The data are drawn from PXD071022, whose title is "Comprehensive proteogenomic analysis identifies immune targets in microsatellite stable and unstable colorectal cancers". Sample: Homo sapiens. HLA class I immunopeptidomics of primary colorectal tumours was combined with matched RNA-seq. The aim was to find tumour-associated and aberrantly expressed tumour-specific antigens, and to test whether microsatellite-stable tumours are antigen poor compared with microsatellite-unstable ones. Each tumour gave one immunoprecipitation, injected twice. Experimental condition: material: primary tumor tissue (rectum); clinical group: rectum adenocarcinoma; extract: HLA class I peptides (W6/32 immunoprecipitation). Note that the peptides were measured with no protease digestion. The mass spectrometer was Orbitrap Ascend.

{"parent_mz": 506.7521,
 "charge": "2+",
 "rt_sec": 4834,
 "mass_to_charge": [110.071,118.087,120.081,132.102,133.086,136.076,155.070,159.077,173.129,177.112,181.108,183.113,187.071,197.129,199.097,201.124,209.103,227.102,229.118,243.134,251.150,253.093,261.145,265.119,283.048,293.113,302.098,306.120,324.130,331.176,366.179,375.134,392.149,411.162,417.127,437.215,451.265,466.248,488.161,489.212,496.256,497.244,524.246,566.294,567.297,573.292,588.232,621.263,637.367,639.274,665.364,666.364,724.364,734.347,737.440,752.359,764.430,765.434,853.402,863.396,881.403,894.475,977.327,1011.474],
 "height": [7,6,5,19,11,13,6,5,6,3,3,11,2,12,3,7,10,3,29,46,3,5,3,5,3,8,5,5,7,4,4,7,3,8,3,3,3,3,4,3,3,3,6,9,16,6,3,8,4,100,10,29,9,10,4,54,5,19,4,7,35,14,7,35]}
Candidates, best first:
1. HADSIDLEL	99%
Monoisotopic mass: 1011.4873 Da; From protein: Calmodulin-binding transcription activator 1 (CAMTA1, Q9Y6Y1); Protein's organism: Homo sapiens; Precursor neutral mass: 1011.490 Da; Residues whose order the peaks leave open: H1-A2
Assignments: imm. H = 110.071; y1 = 132.102; internal AD-CO = 159.077; internal SI-CO = 173.129; a2 = 181.108; internal SI-H2O = 183.113; internal AD = 187.071; internal SI = 201.124; b2 = 209.103; internal ID = 229.118; y2-H2O = 243.134; y2 = 261.145; b3-H2O = 306.120; b3 = 324.130; b4 = 411.162; b5 = 524.246; b6-H2O = 621.263; b6 = 639.274; a7 = 724.364; b7-H2O = 734.347; b7 = 752.359; a8 = 853.402; b8-H2O = 863.396; b8 = 881.403